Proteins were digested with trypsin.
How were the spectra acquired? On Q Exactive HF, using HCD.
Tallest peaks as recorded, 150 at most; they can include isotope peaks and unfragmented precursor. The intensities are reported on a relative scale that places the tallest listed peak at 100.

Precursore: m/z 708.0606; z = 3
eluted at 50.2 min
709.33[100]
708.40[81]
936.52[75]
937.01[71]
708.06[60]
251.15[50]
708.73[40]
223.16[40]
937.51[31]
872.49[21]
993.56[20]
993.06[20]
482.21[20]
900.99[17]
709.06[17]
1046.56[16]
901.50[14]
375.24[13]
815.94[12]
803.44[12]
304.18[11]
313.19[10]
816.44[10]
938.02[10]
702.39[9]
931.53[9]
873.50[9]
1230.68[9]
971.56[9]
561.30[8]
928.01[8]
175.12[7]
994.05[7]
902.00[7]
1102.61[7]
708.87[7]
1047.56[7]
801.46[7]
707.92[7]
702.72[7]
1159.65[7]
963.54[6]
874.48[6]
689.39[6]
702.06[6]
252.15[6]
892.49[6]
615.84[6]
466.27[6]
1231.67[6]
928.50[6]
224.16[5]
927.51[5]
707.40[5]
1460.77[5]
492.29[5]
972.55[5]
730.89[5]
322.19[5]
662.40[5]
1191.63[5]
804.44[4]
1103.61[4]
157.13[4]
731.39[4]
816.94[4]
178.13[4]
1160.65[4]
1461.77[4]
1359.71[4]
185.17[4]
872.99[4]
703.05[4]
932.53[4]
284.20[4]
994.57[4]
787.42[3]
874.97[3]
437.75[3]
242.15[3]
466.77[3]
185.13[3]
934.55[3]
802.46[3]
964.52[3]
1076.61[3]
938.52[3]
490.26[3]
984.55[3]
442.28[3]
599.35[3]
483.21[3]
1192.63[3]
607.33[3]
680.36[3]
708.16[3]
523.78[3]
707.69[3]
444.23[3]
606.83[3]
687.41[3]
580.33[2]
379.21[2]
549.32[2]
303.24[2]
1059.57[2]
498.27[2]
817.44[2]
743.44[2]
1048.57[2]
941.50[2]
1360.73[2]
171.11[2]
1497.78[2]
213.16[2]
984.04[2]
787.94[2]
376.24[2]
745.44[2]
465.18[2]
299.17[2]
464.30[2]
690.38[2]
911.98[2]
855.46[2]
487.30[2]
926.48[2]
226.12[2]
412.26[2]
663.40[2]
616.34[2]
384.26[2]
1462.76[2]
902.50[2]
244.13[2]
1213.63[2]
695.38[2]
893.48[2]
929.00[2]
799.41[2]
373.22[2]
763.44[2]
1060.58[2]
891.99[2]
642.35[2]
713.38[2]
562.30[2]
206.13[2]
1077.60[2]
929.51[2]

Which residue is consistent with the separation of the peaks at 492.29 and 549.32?
It works out to 57.03, which fits glycine (G) (residue mass 57.02).

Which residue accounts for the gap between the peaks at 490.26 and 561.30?
The difference is 71.04, which corresponds to alanine (A), residue mass 71.04.

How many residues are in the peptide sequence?
Residue count: 20.

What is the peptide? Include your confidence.
HLAGLGLTEAIDKNKADLSR (0.99)

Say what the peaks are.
[(708.40, "p^3 isotope"), (936.52, "y(18)^2"), (937.01, "y(18)^2 isotope"), (708.06, "p^3"), (251.15, "b(2)"), (708.73, "p^3 2nd isotope"), (223.16, "a(2)"), (937.51, "y(18)^2 2nd isotope"), (872.49, "y(16)^2"), (993.56, "y(19)^2 isotope"), (993.06, "y(19)^2"), (900.99, "y(17)^2"), (709.06, "p^3 3rd isotope"), (1046.56, "y(9)"), (901.50, "y(17)^2 isotope"), (375.24, "y(3)"), (815.94, "y(15)^2"), (803.44, "y(7)"), (304.18, "b(3)-H2O"), (816.44, "y(15)^2 isotope"), (938.02, "y(18)^2 3rd isotope"), (702.39, "p-NH3^3"), (931.53, "y(8)"), (1230.68, "y(11)"), (561.30, "y(5)"), (928.01, "y(18)-NH3^2"), (175.12, "y(1)"), (994.05, "y(19)^2 2nd isotope"), (902.00, "y(17)^2 2nd isotope"), (1047.56, "y(9) isotope"), (702.72, "p-NH3^3 isotope"), (1159.65, "y(10)"), (963.54, "b(10)"), (874.48, "b(17)^2"), (689.39, "y(6)"), (702.06, "p-H2O^3"), (252.15, "b(2) isotope"), (892.49, "b(9)"), (615.84, "y(11)^2"), (466.27, "y(8)^2"), (1231.67, "y(11) isotope"), (928.50, "y(18)-NH3^2 isotope"), (224.16, "a(2) isotope"), (927.51, "y(18)-H2O^2"), (1460.77, "y(13)"), (492.29, "b(5)"), (730.89, "y(13)^2"), (322.19, "b(3)"), (662.40, "b(7)"), (1191.63, "b(12)"), (804.44, "y(7) isotope"), (157.13, "LA-CO internal"), (816.94, "y(15)^2 2nd isotope"), (1160.65, "y(10) isotope"), (1461.77, "y(13) isotope"), (1359.71, "y(12)"), (932.53, "y(8) isotope"), (284.20, "LGL internal"), (787.42, "y(14)^2"), (437.75, "b(9)-H2O^2"), (242.15, "LAG internal"), (466.77, "y(8)^2 isotope"), (185.13, "LA internal"), (1076.61, "b(11)"), (490.26, "y(4)"), (984.55, "y(19)-NH3^2"), (442.28, "KNKA internal"), (1192.63, "b(12) isotope"), (607.33, "y(11)-NH3^2"), (680.36, "y(12)^2"), (523.78, "y(9)^2"), (606.83, "y(11)-H2O^2"), (580.33, "y(10)^2"), (379.21, "b(4)"), (549.32, "b(6)"), (817.44, "y(15)^2 3rd isotope"), (1048.57, "y(9) 2nd isotope"), (171.11, "GL internal"), (984.04, "y(19)-H2O^2"), (376.24, "y(3) isotope"), (745.44, "b(8)-H2O"), (299.17, "AGLG internal"), (464.30, "a(5)"), (663.40, "b(7) isotope"), (616.34, "y(11)^2 isotope"), (1462.76, "y(13) 2nd isotope"), (902.50, "y(17)^2 3rd isotope"), (244.13, "DK internal"), (929.00, "y(18)-NH3^2 2nd isotope"), (373.22, "b(8)-H2O^2"), (763.44, "b(8)"), (891.99, "y(17)-H2O^2"), (562.30, "y(5) isotope"), (929.51, "y(18)-NH3^2 3rd isotope")]

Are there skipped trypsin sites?
2, located after K13 and K15.

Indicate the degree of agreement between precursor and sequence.
Using the theoretical m/z of 708.0587, one obtains an error of +2.7 ppm.

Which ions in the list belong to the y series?
y1, y3, y4, y5, y6, y7, y8, y9, y10, y11, y12, y13, y14, y15, y16, y17, y18 and y19.